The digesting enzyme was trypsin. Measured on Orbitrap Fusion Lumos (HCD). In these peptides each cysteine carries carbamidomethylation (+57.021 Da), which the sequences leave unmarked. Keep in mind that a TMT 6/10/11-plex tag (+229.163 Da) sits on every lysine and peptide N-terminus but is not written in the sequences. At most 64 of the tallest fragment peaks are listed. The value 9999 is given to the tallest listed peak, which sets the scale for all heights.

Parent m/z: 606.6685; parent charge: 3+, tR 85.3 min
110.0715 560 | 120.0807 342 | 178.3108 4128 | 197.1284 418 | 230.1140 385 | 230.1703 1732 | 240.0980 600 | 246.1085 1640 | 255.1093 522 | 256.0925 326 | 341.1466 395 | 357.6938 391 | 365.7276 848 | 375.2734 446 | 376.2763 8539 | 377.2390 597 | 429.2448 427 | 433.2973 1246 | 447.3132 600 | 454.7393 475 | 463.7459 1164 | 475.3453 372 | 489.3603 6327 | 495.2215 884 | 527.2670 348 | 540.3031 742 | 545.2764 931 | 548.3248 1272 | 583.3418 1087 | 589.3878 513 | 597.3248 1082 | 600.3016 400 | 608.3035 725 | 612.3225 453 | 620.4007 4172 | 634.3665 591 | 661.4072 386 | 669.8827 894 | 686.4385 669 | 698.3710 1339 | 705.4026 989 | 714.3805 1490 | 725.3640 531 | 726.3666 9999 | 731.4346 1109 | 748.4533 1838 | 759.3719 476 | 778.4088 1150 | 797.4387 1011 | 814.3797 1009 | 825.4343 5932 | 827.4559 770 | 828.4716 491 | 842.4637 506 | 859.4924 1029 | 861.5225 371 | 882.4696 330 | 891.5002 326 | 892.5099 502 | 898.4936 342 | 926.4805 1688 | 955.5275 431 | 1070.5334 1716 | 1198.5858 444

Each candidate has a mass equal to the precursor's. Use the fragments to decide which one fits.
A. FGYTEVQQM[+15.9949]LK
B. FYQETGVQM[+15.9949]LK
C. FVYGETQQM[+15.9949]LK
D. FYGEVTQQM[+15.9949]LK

The answer is FYGEVTQQM[+15.9949]LK, option D.

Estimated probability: 99%
What each peak is:
imm(F): 120.0807
TQ internal: 230.1140
cleaved tag: 230.1703
y1: 376.2763
b1: 377.2390
y2: 489.3603
b2: 540.3031
b3: 597.3248
a4: 698.3710
b4: 726.3666
a5: 797.4387
b5: 825.4343
y5: 892.5099
a6: 898.4936
b6: 926.4805